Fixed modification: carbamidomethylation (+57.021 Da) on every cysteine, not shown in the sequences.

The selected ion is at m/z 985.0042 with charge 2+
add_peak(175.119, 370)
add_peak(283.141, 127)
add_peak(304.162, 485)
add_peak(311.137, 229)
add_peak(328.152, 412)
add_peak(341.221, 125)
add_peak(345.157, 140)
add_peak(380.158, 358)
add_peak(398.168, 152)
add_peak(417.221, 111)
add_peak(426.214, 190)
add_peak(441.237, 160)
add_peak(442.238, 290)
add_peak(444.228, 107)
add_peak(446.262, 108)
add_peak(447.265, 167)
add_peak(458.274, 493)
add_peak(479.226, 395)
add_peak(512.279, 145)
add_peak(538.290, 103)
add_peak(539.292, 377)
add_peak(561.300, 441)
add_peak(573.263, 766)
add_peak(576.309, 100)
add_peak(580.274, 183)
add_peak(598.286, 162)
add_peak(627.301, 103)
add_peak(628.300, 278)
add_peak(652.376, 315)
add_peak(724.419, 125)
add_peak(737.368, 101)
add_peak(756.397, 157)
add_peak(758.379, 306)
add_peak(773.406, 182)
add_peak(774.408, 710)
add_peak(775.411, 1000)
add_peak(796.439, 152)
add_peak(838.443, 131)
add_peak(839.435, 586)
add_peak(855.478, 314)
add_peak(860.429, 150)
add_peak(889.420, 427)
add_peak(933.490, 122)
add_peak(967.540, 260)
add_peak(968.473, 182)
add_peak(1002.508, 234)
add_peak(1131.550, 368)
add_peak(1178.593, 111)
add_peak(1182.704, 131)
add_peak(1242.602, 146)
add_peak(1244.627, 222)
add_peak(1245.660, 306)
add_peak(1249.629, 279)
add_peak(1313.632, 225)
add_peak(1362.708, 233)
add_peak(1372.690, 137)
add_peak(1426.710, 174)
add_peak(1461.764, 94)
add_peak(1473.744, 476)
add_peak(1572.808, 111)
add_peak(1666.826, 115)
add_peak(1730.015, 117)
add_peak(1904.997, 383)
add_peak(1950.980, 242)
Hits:
- GWTVVLASSAHGPELAAM[+15.9949]R	0.90
Mods: oxidation on M18
Theoretical neutral mass: 1967.9887 Da
Precursor error: +2.6 ppm
Share of listed intensity explained: 15%
Measured neutral mass: 1967.994 Da
Annotated peaks:
- 175.119: y1
- 345.157: b3
- 426.214: b4-H2O
- 444.228: b4
- 796.439: b8-H2O
- 860.429: y8
- 933.490: y9-CH4SO
- 1178.593: y12-CH4SO
- 1242.602: y12
- 1245.660: b13-H2O
- 1249.629: y13-CH4SO
- 1313.632: y13
- 1426.710: y14

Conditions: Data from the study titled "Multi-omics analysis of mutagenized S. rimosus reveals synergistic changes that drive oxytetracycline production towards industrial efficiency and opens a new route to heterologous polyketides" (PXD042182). The sample is from Streptomyces rimosus subsp. rimosus. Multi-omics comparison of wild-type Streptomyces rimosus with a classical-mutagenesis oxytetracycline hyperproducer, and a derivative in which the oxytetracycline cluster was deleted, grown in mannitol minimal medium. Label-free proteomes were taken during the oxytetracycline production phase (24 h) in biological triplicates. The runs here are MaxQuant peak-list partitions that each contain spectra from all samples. Sample details: material: cells. Peptides were generated by digestion with trypsin. Acquisition instrument: Q Exactive HF. Charge deconvolution was applied to those fragments whose charge was readable.